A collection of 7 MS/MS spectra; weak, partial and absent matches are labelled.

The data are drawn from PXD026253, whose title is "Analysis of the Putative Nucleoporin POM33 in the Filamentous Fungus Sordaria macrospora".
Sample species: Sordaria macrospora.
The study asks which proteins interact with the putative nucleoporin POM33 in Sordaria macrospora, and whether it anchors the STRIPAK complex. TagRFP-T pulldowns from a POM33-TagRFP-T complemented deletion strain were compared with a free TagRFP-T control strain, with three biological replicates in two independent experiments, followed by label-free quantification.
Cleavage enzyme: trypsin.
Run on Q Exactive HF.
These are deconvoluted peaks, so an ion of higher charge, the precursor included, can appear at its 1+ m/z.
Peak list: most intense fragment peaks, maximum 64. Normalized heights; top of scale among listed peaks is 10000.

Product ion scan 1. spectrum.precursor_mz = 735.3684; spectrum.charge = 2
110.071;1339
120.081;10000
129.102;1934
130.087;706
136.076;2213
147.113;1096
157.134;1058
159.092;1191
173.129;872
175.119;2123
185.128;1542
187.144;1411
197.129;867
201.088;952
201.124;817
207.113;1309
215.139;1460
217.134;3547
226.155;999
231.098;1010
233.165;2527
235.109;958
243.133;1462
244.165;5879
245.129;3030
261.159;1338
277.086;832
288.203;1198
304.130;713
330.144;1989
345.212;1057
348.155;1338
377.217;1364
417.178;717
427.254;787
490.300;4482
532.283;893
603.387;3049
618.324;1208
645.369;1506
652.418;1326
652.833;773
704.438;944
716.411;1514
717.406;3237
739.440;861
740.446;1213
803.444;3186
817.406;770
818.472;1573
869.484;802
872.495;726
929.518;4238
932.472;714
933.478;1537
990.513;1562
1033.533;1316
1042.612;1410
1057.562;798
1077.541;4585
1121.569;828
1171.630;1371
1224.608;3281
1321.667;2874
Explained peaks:
mz,ion
147.113,y1
244.165,y2
345.212,y3
618.324,y5
717.406,y6
990.513,y8
1077.541,y9
1224.608,y10
1321.667,y11
245.129,b2
129.102,y1-H2O
130.087,y1-NH3
226.155,y2-H2O
217.134,a2
120.081,imm(F)
Matches:
  FPFSC(cam)LVC(cam)LTPK isolated at M+1 (prob. 99%)
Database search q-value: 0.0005

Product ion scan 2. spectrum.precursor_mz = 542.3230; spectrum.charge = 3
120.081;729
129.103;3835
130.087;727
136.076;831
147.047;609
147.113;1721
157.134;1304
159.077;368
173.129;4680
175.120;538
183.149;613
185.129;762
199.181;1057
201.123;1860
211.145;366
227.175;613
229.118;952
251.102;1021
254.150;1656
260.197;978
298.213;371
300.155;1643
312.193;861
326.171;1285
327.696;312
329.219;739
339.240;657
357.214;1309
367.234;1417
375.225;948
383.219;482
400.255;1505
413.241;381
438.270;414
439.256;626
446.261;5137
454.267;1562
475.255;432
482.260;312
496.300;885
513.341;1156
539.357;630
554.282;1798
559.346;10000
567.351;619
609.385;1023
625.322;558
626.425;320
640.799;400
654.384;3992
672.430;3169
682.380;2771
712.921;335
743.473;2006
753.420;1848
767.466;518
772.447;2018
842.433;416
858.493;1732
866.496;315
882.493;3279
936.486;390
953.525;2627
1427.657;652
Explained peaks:
mz,ion
147.113,y1
260.197,y2
375.225,y3
446.261,y4
559.346,y5
672.430,y6
743.473,y7
858.493,y8
712.921,y13 2+
201.123,b2
329.219,b3
539.357,b5
654.384,b6
327.696,b6 2+
767.466,b7
882.493,b8
953.525,b9
129.103,y1-H2O
130.087,y1-NH3
357.214,y3-H2O
312.193,b3-NH3
173.129,a2
157.134,AI-CO internal
183.149,PI-CO internal
185.129,AI internal
199.181,II-CO internal
211.145,PI internal
227.175,II internal
229.118,ID internal
298.213,AII internal
300.155,LDA internal
326.171,PID internal
339.240,IKP internal
413.241,LDAI internal
439.256,PIDL internal
454.267,KPID internal
554.282,PIDLD internal
625.322,PIDLDA internal
Matches:
  SIKPIDLDAIIAS(fo)IK (prob. 90%)
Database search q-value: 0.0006

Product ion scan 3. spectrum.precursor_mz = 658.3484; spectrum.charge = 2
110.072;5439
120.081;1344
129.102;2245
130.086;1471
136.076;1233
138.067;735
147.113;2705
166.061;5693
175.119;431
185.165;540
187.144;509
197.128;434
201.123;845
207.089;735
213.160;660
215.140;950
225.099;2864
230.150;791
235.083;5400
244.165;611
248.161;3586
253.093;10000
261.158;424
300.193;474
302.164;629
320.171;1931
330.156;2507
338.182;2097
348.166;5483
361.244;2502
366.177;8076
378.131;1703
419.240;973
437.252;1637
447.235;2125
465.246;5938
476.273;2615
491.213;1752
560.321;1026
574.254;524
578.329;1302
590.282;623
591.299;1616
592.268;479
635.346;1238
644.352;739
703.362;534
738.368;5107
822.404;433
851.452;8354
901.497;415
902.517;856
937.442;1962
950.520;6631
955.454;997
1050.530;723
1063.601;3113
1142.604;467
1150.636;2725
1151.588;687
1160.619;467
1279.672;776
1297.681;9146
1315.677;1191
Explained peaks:
mz,ion
147.113,y1
248.161,y2
361.244,y3
476.273,y4
591.299,y5
738.368,y6
851.452,y7
950.520,y8
1063.601,y9
1150.636,y10
166.061,b1
253.093,b2
366.177,b3
465.246,b4
578.329,b5
955.454,b8
129.102,y1-H2O
130.086,y1-NH3
230.150,y2-H2O
235.083,b2-H2O
348.166,b3-H2O
447.235,b4-H2O
560.321,b5-H2O
937.442,b8-H2O
1050.530,b9-H2O
138.067,a1
225.099,a2
338.182,a3
437.252,a4
185.165,LV-CO internal
187.144,LT-CO internal
197.128,LT-H2O internal
201.123,SL internal
213.160,LV internal
215.140,LT internal
261.158,IF internal
300.193,SLV internal
378.131,FDD internal
491.213,IFDD internal
110.072,imm(H)
120.081,imm(F)
Matches:
  (fo)-HSLVIFDDLTK (prob. 90%)
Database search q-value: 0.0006

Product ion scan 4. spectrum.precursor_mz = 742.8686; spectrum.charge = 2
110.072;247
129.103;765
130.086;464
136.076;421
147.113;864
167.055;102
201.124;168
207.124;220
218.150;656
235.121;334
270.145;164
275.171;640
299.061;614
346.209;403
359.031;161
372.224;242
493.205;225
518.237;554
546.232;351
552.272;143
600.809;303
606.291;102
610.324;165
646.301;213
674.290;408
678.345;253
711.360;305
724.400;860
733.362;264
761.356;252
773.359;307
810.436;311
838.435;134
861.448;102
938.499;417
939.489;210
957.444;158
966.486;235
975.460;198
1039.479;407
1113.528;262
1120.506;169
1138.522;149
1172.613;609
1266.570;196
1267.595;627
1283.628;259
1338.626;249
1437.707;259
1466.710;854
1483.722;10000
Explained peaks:
mz,ion
147.113,y1
218.150,y2
610.324,b5
1039.479,b10
1267.595,b12
1338.626,b13
129.103,y1-H2O
130.086,y1-NH3
201.124,y2-NH3
Matches:
  (fo)-LRPQSEGGGEIDAK (prob. 30%)
  LRPQS(fo)EGGGEIDAK (prob. 5%)
  something else (prob. 65%)
The site of the modification is ambiguous.

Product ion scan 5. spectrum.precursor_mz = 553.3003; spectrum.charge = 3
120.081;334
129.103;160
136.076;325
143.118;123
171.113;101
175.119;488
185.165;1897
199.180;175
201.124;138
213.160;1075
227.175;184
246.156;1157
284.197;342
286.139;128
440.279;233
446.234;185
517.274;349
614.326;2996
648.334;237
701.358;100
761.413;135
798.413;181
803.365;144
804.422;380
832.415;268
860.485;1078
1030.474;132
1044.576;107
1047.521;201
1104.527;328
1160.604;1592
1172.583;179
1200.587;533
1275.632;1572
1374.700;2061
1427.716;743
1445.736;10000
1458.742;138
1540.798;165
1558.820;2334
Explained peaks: no assignments
Matches: no confident match

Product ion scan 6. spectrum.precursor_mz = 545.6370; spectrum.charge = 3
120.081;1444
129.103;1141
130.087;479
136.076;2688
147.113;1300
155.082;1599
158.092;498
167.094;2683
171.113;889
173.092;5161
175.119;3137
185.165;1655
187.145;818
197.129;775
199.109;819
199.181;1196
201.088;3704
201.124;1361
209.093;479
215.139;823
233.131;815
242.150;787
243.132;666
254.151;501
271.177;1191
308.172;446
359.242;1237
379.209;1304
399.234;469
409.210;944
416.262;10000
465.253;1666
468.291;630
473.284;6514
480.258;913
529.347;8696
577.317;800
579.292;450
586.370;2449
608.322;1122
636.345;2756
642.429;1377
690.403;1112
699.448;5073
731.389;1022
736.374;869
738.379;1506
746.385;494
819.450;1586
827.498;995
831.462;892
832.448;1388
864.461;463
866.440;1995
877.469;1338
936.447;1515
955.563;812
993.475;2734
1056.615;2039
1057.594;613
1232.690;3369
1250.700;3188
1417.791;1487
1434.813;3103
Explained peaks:
mz,ion
175.119,y1
359.242,y3
416.262,y4
529.347,y5
642.429,y6
699.448,y7
827.498,y8
955.563,y9
1056.615,y10
1250.700,y11
1434.813,y13
201.088,b2
579.292,b5
936.447,b8
993.475,b9
158.092,y1-NH3
271.177,y2-NH3
399.234,y4-NH3
1232.690,y11-H2O
1417.791,y13-NH3
173.092,a2
171.113,GL internal
242.150,LGA internal
308.172,IH(cam) internal
379.209,AIH(cam) internal
480.258,AIH(cam)T internal
Matches:
  AEAIH(cam)TQQGLLGALR (prob. 90%)
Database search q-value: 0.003

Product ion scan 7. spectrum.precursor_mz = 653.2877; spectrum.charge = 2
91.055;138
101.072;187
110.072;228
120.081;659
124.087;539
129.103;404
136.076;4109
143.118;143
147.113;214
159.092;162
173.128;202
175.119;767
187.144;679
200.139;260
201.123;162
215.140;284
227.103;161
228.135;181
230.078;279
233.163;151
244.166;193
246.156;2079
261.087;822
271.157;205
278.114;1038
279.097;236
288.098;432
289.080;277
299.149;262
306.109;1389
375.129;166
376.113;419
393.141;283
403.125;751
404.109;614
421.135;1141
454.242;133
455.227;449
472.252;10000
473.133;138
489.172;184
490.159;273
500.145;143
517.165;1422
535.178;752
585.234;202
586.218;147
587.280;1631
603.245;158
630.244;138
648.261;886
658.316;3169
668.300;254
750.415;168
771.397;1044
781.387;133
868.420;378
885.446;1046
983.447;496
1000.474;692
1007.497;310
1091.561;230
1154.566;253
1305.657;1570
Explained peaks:
mz,ion
175.119,y1
246.156,y2
472.252,y4
587.280,y5
658.316,y6
771.397,y7
885.446,y8
1000.474,y9
306.109,b2
421.135,b3
535.178,b4
648.261,b5
454.242,y4-H2O
455.227,y4-NH3
868.420,y8-NH3
983.447,y9-NH3
288.098,b2-H2O
289.080,b2-NH3
403.125,b3-H2O
404.109,b3-NH3
517.165,b4-H2O
278.114,a2
393.141,a3
200.139,NL-CO internal
227.103,PE internal
228.135,NL internal
230.078,DN internal
279.097,YD internal
136.076,imm(Y)
Matches:
  (fo)-NYDNLADPEAR (prob. 80%)
  something else (prob. 20%)